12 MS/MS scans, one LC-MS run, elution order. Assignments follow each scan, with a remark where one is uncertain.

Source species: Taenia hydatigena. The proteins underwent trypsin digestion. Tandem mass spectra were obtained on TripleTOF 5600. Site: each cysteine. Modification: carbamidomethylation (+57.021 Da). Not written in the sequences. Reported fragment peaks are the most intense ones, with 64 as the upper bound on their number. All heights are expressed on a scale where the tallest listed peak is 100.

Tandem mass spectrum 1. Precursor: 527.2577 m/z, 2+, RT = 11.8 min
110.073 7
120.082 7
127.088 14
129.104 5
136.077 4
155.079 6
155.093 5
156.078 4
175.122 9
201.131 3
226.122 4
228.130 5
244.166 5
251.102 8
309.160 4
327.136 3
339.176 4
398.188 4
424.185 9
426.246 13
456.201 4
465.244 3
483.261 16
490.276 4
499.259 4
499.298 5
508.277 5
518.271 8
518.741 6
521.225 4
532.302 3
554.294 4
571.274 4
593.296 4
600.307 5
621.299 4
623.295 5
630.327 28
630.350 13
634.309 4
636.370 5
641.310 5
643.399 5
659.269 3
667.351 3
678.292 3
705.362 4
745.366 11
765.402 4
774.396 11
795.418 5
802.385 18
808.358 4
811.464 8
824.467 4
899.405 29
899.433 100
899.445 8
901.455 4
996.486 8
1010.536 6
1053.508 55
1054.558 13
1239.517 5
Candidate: GPPGDFGPPGR
Match confidence: very high, 99%
Modified residues: none | Intensity explained: 52% | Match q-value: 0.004 | Neutral mass: 1052.501 Da | Order not shown by the fragments: P8-G10
Fragment matches:
- Imm-F, 120.082
- a2+, 127.088
- b2+, 155.079
- y1+, 175.122
- b4+, 309.160
- b5+, 424.185
- y4+, 426.246
- y5+, 483.261
- prec-NH3++, 518.741
- y6+, 630.327
- y7+, 745.366
- y8+, 802.385
- y9+, 899.433
- y10+, 996.486
- prec+, 1053.508

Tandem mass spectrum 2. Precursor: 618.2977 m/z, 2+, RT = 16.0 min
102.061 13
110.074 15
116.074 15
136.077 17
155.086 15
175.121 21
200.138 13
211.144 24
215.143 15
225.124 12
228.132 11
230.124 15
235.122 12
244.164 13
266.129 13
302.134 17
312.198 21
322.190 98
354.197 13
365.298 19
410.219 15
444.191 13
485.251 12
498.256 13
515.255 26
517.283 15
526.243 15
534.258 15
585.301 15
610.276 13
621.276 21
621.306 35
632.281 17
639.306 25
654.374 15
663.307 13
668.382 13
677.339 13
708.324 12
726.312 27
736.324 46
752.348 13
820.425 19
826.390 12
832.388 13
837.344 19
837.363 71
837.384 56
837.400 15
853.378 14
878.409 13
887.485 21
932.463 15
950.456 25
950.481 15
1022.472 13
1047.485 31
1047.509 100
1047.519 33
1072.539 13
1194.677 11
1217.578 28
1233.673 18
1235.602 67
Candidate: STPLTDSPDFR
Match confidence: very high, 99%
Modified residues: none | Intensity explained: 31% | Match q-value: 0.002 | Neutral mass: 1234.581 Da | Order not shown by the fragments: S1-T2, P8-D9
Fragment matches:
- y1+, 175.121
- y2+, 322.190
- y9-H2O++, 515.255
- y4+, 534.258
- y5+, 621.306
- y6+, 736.324
- y7+, 837.384
- y8-H2O+, 932.463
- y8+, 950.456
- y9+, 1047.509

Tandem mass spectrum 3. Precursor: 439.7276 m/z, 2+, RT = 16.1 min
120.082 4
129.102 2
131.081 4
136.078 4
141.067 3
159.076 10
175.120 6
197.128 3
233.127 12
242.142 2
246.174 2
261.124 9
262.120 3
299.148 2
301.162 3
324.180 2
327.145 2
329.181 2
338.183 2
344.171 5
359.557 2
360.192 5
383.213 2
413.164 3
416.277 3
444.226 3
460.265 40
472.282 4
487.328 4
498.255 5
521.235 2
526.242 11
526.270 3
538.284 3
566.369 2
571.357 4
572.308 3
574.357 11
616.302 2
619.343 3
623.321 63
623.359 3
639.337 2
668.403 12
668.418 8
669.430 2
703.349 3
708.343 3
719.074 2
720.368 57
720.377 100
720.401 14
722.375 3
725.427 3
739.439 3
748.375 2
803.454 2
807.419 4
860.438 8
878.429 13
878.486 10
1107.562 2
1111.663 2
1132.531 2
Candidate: ASPYVWR
Match confidence: moderate, 80%
Neutral mass: 877.441 Da
Fragment matches:
- a2+, 131.081
- Imm-Y, 136.078
- b2-H2O+, 141.067
- b2+, 159.076
- y1+, 175.120
- int. PY-CO, 233.127
- int. PY, 261.124
- y2-NH3+, 344.171
- int. PYV, 360.192
- y3+, 460.265
- y4+, 623.321
- y5-NH3+, 703.349
- y5+, 720.377
- y6+, 807.419

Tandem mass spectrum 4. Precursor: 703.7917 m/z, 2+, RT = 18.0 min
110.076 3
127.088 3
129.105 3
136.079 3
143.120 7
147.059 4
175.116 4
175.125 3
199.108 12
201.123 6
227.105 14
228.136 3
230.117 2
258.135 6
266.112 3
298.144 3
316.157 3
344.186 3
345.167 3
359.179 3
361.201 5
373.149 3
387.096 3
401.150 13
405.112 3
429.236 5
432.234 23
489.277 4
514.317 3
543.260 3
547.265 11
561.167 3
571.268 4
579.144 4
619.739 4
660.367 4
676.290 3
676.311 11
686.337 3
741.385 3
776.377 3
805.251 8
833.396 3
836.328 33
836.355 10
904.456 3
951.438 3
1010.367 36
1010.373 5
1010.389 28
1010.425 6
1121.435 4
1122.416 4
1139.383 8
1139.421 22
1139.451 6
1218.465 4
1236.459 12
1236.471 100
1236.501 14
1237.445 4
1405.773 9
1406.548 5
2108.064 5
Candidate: no peptide assigned
Neutral mass: 1405.569 Da

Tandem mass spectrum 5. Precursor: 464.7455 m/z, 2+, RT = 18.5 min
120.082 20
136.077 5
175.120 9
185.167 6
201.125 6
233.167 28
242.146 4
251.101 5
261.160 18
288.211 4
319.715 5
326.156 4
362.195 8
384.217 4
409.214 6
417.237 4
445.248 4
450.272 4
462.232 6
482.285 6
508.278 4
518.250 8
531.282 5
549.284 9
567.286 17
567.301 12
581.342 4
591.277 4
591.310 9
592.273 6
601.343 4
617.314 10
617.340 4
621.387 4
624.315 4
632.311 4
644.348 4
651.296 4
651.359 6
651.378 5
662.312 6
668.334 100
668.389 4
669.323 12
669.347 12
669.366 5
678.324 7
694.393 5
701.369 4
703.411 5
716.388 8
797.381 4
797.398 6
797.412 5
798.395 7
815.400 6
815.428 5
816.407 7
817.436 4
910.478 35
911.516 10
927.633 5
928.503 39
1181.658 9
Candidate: LFTTGFSR
Match confidence: moderate, 80%
Neutral mass: 927.476 Da
Fragment matches:
- Imm-F, 120.082
- y1+, 175.120
- a2+, 233.167
- b2+, 261.160
- y6-NH3++, 326.156
- y3+, 409.214
- b4-H2O+, 445.248
- y5-H2O+, 549.284
- y5+, 567.286
- y6+, 668.334
- y7-H2O+, 797.398
- y7+, 815.400

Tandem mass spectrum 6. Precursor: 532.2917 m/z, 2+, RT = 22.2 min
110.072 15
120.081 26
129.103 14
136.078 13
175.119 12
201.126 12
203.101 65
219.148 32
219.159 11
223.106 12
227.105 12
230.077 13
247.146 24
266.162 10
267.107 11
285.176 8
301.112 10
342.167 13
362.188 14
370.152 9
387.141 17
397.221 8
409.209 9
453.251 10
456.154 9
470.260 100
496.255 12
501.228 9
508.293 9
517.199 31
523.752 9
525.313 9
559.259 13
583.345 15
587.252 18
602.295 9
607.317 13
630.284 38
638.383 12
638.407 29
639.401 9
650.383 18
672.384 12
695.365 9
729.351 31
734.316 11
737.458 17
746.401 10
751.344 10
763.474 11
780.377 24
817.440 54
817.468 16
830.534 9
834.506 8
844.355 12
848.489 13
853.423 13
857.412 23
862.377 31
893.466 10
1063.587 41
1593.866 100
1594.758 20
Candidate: NDAIATAFIK
Match confidence: low, 50%
Neutral mass: 1062.569 Da
Fragment matches:
- Imm-F, 120.081
- y1-H2O+, 129.103
- b2+, 230.077
- b3+, 301.112
- y6+, 650.383
- y7+, 763.474
- y8-NH3+, 817.468
- y8+, 834.506

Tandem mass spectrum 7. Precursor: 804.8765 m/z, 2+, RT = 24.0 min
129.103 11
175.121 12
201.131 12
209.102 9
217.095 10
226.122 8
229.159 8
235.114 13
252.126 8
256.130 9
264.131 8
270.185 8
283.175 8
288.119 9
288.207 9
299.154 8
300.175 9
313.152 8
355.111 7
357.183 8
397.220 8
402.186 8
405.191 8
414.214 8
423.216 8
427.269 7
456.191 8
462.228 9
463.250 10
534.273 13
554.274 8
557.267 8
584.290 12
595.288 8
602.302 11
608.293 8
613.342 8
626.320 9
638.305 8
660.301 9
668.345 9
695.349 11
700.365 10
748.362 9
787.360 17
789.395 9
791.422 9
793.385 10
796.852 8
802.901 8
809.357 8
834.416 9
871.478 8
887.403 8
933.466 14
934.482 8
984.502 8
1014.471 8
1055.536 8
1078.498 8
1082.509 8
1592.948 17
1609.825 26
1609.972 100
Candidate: no peptide assigned
Neutral mass: 1607.738 Da

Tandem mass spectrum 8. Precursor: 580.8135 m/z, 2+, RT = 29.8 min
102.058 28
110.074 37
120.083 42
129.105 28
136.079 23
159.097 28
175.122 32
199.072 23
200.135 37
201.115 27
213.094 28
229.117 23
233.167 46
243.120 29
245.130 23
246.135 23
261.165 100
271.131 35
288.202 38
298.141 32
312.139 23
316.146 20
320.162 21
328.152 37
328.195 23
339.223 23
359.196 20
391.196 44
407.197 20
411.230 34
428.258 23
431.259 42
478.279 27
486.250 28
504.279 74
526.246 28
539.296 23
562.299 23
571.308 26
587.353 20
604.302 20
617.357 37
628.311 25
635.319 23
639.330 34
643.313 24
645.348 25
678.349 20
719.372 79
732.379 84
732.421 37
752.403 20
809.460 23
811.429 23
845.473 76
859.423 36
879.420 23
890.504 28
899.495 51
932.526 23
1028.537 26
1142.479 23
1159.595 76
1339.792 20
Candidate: ESVIDIISER
Match confidence: high, 90%
Modified residues: none | Intensity explained: 24% | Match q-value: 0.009 | Neutral mass: 1159.612 Da | Order not shown by the fragments: E1-V3, S8-E9
Fragment matches:
- y1+, 175.122
- b2-H2O+, 199.072
- b3-H2O+, 298.141
- b3+, 316.146
- y3+, 391.196
- b4-H2O+, 411.230
- y4+, 504.279
- b5-H2O+, 526.246
- y5+, 617.357
- b6-H2O+, 639.330
- y6+, 732.379
- y7+, 845.473

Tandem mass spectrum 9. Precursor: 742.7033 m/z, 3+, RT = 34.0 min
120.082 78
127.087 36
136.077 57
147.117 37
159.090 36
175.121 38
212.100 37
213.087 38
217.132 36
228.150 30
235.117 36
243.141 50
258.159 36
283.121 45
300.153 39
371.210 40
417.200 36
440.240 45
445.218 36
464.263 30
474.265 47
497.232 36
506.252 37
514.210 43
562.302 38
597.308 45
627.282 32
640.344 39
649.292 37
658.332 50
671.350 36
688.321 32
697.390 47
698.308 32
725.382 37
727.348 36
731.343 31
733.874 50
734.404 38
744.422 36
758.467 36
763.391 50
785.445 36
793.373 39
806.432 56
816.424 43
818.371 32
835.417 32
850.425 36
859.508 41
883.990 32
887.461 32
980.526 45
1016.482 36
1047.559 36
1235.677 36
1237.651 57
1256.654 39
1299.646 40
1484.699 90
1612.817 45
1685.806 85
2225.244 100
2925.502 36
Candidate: unassigned
Neutral mass: 2225.088 Da

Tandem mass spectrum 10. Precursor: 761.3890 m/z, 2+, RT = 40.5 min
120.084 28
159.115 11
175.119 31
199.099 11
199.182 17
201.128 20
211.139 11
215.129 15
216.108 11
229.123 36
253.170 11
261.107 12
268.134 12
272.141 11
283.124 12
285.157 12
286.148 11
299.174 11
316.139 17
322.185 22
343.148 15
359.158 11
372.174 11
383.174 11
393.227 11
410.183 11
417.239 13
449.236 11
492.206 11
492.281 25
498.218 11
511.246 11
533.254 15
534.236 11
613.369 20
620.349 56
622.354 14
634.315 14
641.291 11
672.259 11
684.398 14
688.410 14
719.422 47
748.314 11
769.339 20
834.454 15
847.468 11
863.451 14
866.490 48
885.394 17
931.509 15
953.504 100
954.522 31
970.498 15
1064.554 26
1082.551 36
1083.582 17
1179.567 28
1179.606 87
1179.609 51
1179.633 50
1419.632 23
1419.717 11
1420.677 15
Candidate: LDNPESFVQGIFR
Match confidence: very high, 99%
Modified residues: none | Intensity explained: 35% | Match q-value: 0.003 | Neutral mass: 1520.763 Da | Order not shown by the fragments: L1-N3, Q9-I11
Fragment matches:
- Imm-F, 120.084
- y1+, 175.119
- int. VQG, 285.157
- y2+, 322.185
- y5+, 620.349
- y6+, 719.422
- y7+, 866.490
- b8-NH3+, 885.394
- y8+, 953.504
- y9-H2O+, 1064.554
- y9+, 1082.551
- y10+, 1179.609

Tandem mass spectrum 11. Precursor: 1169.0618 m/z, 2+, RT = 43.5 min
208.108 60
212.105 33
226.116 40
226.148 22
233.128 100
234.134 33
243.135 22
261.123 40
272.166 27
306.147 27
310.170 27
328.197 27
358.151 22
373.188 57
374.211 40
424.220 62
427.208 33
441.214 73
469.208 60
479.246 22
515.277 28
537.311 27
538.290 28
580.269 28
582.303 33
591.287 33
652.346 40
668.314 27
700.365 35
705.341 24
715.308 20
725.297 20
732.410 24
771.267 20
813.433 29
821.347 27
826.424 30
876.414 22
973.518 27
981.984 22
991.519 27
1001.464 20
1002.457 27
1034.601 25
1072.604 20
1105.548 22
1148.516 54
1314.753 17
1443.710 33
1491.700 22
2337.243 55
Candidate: QPPYLAPQFFFGDEYIGGYK
Match confidence: high, 90%
Modified residues: none | Intensity explained: 33% | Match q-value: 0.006 | Neutral mass: 2336.109 Da | Order not shown by the fragments: Q1-P2, P3-F10, G12-E14, Y19-K20
Fragment matches:
- b2-H2O+, 208.108
- b2+, 226.116
- b3-NH3+, 306.147
- y2+, 310.170
- int. PQF, 373.188
- y4+, 424.220
- b4-NH3+, 469.208
- y5+, 537.311
- b5-NH3+, 582.303
- b6-H2O+, 652.346
- y6+, 700.365
- y9+, 1001.464
- y10+, 1148.516
- b13-NH3+, 1491.700

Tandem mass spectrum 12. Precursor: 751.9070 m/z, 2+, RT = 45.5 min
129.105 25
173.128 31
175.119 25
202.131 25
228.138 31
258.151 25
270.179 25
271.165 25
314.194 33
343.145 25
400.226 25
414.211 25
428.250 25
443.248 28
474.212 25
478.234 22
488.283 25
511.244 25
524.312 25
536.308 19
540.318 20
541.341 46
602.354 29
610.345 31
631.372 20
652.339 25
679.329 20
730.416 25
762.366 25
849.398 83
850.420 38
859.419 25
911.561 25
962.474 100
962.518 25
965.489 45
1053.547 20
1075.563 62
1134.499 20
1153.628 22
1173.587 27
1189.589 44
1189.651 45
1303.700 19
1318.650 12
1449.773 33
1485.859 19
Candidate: TVLNLLSCWIQR
Match confidence: high, 85%
Modified residues: only the fixed ones | Intensity explained: 33% | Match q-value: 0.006 | Neutral mass: 1501.799 Da | Order not shown by the fragments: T1-L3, C8-Q11
Fragment matches:
- a2+, 173.128
- y1+, 175.119
- b4+, 428.250
- b5-NH3+, 524.312
- b5+, 541.341
- y5+, 762.366
- y6+, 849.398
- y7+, 962.474
- y8+, 1075.563
- y9+, 1189.589